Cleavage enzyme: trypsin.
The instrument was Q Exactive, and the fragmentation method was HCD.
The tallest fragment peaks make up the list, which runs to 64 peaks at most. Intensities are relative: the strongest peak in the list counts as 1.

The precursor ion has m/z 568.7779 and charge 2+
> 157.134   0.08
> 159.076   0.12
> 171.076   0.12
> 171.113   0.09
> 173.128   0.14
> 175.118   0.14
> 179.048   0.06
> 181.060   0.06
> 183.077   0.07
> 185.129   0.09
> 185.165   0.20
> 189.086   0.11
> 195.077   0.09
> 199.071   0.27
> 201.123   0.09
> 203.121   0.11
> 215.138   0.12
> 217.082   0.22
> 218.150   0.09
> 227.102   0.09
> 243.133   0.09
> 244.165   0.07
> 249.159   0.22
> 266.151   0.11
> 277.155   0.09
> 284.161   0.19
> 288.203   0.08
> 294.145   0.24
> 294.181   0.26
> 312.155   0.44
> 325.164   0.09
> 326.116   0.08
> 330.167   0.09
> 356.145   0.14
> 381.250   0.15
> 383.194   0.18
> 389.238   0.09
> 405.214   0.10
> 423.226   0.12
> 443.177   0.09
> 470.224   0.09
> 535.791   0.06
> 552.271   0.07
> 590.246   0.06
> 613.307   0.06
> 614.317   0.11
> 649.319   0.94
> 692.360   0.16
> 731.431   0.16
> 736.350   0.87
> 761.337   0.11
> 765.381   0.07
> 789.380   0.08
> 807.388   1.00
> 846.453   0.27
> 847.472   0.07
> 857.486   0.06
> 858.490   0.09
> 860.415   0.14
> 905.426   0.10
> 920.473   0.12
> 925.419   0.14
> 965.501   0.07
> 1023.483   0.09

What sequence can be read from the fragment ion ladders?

The precursor is at m/z 568.7779, its charge is 2+, and its neutral mass is 1135.541 Da.

y ions read from the C-terminal end; the starting point is water plus a proton (19.018):
y2 294.181: +275.163 = a gap, perhaps F + K
y3 423.226: +129.045 = E
y4 552.271: +129.045 = E
y5 649.319: +97.048 = P
y6 736.350: +87.031 = S
y7 807.388: +71.038 = A
y8 920.473: +113.085 = L/I
Remainder from the last y ion to MH+: 216.08 = a gap, perhaps D + T, or E + S

b ladder, read from the N-terminal end, beginning with a proton (1.007):
b2 217.082: +216.075 = a gap, perhaps D + T, or E + S
b3 330.167: +113.085 = L/I

Reading, N- to C-terminus: [216.075 Da]LASPEE[275.163 Da] (unresolved stretches are given as masses). Any L could be I.

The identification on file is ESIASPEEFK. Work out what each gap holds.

216.075 Da is ES, whose residues add up to 216.075.
275.163 Da is FK, whose residues add up to 275.163.
Calculated mass 1135.540 Da; observed 1135.541 Da.

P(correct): 0.99
Peak assignments:
- 294.181: y2
- 423.226: y3
- 552.271: y4
- 649.319: y5
- 325.164: y5++
- 736.350: y6
- 807.388: y7
- 920.473: y8
- 217.082: b2
- 330.167: b3
- 277.155: y2-NH3
- 405.214: y3-H2O
- 789.380: y7-H2O
- 199.071: b2-H2O
- 312.155: b3-H2O
- 383.194: b4-H2O
- 470.224: b5-H2O
- 189.086: a2
- 157.134: int IA-CO
- 159.076: int AS
- 173.128: int SI-CO
- 185.129: int IA
- 201.123: int SI
- 227.102: int PE
- 356.145: int PEE
- 443.177: int SPEE